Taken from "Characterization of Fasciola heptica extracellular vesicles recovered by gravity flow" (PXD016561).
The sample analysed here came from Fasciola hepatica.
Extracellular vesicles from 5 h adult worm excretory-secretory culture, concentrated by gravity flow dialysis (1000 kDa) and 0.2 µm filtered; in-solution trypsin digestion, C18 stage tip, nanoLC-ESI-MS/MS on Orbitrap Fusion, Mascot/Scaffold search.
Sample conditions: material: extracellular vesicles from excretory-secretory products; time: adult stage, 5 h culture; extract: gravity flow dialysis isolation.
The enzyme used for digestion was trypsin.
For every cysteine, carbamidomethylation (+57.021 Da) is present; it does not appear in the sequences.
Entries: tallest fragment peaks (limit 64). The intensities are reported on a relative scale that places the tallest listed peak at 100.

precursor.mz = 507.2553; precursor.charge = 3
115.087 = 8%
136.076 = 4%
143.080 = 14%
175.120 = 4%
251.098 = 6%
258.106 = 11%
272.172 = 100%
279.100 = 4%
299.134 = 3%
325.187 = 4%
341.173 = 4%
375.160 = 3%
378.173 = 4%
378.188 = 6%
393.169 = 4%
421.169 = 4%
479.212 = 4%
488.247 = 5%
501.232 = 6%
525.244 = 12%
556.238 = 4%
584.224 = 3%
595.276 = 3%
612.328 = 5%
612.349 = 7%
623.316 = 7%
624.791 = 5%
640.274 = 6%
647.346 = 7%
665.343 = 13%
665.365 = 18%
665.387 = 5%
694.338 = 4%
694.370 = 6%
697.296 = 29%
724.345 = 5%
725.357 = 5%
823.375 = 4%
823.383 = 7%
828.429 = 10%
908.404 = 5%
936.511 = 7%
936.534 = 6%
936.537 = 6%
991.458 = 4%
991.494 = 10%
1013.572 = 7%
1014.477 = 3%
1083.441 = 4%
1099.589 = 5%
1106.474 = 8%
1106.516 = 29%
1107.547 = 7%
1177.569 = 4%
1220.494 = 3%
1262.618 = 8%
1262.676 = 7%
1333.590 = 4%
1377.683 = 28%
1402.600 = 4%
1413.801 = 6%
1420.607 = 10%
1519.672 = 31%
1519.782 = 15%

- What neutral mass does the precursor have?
  The m/z less the proton mass (1.00728), all multiplied by 3, is 1518.744 Da.

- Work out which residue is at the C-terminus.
  Arginine, symbol R.

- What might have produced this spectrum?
  AADYYPNIPKDPR
P(correct): 99%

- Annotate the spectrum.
  175.120  y1+
272.172  y2+
612.349  y5+
936.534  y8+
1099.589  y9+
1262.676  y10+
1377.683  y11+
143.080  b2+
258.106  b3+
421.169  b4+
584.224  b5+
908.404  b8+
624.791  b11++
623.316  y10-NH3++
115.087  a2+
556.238  a5+
325.187  int. PNI
488.247  int. YPNI
665.365  int. PNIPKD
136.076  immonium Y

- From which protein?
  Cyclin-Y (D915_004173, A0A4E0RU34), residues 38 to 50.

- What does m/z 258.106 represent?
  Peak at m/z 258.106, assigned b3+: the first 3 residues (AAD), charge 1+.

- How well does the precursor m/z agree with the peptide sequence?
  With a calculated m/z of 507.2562, the error comes to -1.7 ppm.

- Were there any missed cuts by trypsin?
  It contains 1, located after K10.